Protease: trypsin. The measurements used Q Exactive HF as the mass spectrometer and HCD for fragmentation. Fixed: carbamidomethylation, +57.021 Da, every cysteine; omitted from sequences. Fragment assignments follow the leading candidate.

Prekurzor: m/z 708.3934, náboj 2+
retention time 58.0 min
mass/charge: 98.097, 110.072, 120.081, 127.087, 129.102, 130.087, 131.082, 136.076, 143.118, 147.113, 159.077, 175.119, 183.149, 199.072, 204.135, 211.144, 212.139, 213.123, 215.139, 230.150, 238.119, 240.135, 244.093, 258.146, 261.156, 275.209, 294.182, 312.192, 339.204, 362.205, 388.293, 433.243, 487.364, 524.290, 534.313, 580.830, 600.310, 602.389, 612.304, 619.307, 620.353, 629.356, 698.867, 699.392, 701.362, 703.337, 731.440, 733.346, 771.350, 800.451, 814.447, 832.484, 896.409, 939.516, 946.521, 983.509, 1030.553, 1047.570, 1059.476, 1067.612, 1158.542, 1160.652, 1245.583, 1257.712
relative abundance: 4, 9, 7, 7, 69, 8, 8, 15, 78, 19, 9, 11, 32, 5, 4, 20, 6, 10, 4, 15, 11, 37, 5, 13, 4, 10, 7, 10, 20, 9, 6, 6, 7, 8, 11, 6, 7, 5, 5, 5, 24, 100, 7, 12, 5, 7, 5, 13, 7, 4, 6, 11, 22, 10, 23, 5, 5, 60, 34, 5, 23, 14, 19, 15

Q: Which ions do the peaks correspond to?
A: y1 (147.113), y2 (275.209), y3 (388.293), y4 (487.364), y5 (602.389), y6 (731.440), y7 (832.484), y8 (946.521), y9 (1047.570), y9²⁺ (524.290), y10 (1160.652), y10²⁺ (580.830), y11 (1257.712), y11²⁺ (629.356), b2 (159.077), y1-H2O (129.102), y1-NH3 (130.087), y9-NH3 (1030.553), y11-H2O²⁺ (620.353), b3-H2O (238.119), a2 (131.082), prec-H2O²⁺ (699.392), int TPL-H2O (294.182), int TPL (312.192)

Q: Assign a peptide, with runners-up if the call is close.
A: GTPLTNTEDVLKK
Reliability: 0.99

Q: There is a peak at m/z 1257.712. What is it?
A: The ion at m/z 1257.712 is y11, corresponding to the last 11 residues (PLTNTEDVLKK), charge 1+.